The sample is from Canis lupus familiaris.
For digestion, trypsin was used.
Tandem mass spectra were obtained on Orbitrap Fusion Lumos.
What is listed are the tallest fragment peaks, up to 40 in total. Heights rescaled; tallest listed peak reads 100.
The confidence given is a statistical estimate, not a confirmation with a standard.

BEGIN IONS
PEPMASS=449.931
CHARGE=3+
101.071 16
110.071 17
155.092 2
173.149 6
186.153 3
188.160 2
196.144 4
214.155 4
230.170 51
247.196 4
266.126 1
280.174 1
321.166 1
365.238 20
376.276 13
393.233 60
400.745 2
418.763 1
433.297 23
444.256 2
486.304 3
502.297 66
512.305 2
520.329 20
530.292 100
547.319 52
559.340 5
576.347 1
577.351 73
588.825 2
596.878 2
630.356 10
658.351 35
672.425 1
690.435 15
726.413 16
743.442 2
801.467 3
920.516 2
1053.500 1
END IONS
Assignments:
376.28 → y1
433.30 → y2
520.33 → y3
577.35 → y4
690.44 → y5
393.23 → b1
530.29 → b2
658.35 → b3
559.34 → y4-H2O
280.17 → y4-H2O++
672.43 → y5-H2O
801.47 → y6-NH3
400.75 → y6-H2O++
321.17 → b3-NH3++
365.24 → a1
502.30 → a2
630.36 → a3
444.26 → prec-NH3+++
266.13 → internal HQ
101.07 → Imm-Q
110.07 → Imm-H
230.17 → tag ion
Putative peptide: [+229.1629]-YHQIGSGK[+229.1629]
Posterior probability: 0.99
Mods: a TMT 6/10/11-plex tag on the N-terminus and a TMT 6/10/11-plex tag on K8 | Chemical formula: C55[13C]8H100N14[15N]2O16 | Matched intensity: 83% | Bonds covered: 7 of 7 | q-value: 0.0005 | Stretches of unproven order: none